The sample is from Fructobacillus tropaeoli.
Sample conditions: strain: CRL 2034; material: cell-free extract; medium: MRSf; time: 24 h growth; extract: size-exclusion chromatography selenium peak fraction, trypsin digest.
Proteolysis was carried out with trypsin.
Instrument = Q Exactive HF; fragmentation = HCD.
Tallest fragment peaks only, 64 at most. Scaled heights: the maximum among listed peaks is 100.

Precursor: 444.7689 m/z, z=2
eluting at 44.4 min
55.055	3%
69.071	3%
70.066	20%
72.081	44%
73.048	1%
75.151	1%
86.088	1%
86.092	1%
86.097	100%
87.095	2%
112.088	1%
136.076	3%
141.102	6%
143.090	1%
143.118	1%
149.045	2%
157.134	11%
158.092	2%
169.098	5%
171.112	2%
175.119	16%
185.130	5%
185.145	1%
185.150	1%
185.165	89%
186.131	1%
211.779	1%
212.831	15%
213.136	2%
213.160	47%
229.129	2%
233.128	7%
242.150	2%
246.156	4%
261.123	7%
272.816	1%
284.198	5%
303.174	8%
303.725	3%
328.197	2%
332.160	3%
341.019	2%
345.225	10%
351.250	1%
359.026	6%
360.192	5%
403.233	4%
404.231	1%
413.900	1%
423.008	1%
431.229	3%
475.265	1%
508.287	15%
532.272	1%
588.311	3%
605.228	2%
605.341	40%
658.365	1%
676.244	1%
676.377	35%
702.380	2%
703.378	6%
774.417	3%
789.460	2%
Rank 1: VIAPYVAR - confident
PTMs: none
Chemical formula: C42H69N11O10
Monoisotopic mass: 887.5229 Da
Mass error: +0.4 ppm
Explained intensity: 86%
Observed mass: 887.523 Da
Assigned peaks: 70.066: P immonium, 72.081: V immonium, 86.097: L/I immonium, 112.088: R-NH3 immonium, 136.076: Y immonium, 141.102: internal AP-CO, 143.118: internal VA-CO, 157.134: internal IA-CO, 158.092: y1-NH3, 169.098: internal AP, 171.112: internal VA, 175.119: y1, 185.130: internal IA, 185.165: a2, 213.160: b2, 229.129: y2-NH3, 233.128: internal PY-CO, 246.156: y2, 261.123: internal PY, 284.198: b3, 303.174: y5^2, 328.197: y3-NH3, 332.160: internal APY, 345.225: y3, 360.192: internal PYV, 431.229: internal APYV, 508.287: y4, 588.311: y5-NH3, 605.341: y5, 676.377: y6, 789.460: y7